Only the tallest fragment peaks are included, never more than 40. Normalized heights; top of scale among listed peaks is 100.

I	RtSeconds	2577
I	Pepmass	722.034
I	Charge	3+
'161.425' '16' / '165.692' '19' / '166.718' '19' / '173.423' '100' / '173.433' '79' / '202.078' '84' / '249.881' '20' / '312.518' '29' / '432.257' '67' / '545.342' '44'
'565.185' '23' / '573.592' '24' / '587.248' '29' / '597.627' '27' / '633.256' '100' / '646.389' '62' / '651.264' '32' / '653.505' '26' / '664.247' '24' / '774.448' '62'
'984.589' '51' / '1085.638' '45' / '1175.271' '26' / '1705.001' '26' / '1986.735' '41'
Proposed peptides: {"ESGYNMIHFTPLQTLGISR": "tentative, 50%", "ESGYNMIHFTPLQTLGLSR": "speculative, 35%"}
These differ only by I and L, which have the same mass.
Neutral mass: 2163.080 Da
Interpreted peaks under the best match:
432.26 → y4
545.34 → y5
646.39 → y6
774.45 → y7
984.59 → y9
1085.64 → y10
664.25 → b6-H2O

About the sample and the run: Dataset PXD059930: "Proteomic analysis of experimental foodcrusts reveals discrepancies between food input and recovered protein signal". Digestion protease: trypsin. Instrument used: Orbitrap Fusion. Fragmentation used: HCD.